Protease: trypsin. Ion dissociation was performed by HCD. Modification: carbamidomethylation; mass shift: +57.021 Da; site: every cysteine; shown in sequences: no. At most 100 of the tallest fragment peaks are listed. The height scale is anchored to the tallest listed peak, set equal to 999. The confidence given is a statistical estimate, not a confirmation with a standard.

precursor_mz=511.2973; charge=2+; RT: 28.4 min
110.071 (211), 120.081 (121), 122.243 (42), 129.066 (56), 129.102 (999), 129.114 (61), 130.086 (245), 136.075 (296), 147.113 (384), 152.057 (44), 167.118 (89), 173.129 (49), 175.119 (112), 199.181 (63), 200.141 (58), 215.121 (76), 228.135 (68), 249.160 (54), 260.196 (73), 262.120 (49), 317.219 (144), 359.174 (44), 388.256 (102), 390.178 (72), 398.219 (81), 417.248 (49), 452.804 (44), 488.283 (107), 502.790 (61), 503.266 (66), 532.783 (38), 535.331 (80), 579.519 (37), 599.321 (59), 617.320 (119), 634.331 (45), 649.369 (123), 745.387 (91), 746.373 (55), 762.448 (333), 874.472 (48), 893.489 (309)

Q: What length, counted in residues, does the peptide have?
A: The peptide has 9 residues.

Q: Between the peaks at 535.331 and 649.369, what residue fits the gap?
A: Subtraction gives 114.038, which matches the residue mass of asparagine (N) (114.043).

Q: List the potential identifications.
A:
- KMLNFAGIK	99%

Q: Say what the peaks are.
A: 120.081 F immonium | 129.066 int. AG | 129.102 y1-H2O | 130.086 y1-NH3 | 147.113 y1 | 200.141 int. LN-CO | 228.135 int. LN | 260.196 y2 | 262.120 int. NF | 317.219 y3 | 359.174 int. MLN | 388.256 y4 | 390.178 int. NFAG | 502.790 precursor-NH3 2+ | 535.331 y5 | 617.320 b5-NH3 | 634.331 b5 | 649.369 y6 | 762.448 y7 | 893.489 y8

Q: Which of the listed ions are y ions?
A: y1, y2, y3, y4, y5, y6, y7 and y8.